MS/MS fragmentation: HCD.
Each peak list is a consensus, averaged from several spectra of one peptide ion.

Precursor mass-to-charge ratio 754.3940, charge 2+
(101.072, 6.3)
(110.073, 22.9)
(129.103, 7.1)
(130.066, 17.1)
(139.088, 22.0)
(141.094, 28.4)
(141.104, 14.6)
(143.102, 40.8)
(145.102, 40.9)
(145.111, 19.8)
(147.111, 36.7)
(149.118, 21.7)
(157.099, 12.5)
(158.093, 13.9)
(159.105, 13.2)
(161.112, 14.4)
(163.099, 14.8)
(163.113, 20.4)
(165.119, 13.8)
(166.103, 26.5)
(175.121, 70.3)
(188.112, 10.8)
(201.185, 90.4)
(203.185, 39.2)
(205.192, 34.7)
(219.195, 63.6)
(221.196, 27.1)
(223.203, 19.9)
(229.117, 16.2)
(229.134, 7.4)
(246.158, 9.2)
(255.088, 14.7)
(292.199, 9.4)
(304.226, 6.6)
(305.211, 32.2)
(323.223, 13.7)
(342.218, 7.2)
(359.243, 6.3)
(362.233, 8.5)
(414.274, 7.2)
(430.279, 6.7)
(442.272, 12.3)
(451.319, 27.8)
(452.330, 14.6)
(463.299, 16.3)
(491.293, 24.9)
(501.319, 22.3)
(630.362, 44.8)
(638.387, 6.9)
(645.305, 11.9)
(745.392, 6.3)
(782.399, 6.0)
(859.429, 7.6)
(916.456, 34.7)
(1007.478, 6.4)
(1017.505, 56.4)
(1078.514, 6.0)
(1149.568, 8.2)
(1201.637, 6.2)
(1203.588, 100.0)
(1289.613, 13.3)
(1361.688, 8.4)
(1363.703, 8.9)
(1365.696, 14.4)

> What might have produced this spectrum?
1) [iTRAQ8plex]-WTGGGDEAALAR [99%]

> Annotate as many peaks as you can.
175.12 is y1, 246.16 is y2, 359.24 is y3, 430.28 is y4, 501.32 is y5, 630.36 is y6, 745.39 is y7, 859.43 is y9, 916.46 is y10, 1017.51 is y11, 491.29 is b1, 1007.48 is b7, 1078.51 is b8, 1149.57 is b9, 158.09 is y1-NH3, 229.13 is y2-NH3, 342.22 is y3-NH3, 463.30 is a1, 305.21 is whole tag

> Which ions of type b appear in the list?
b1, b7, b8 and b9.

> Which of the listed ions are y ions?
y1, y2, y3, y4, y5, y6, y7, y9, y10 and y11.

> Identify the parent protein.
Fumarate hydratase class I, aerobic (fumA, P0AC33), residues 122 to 133.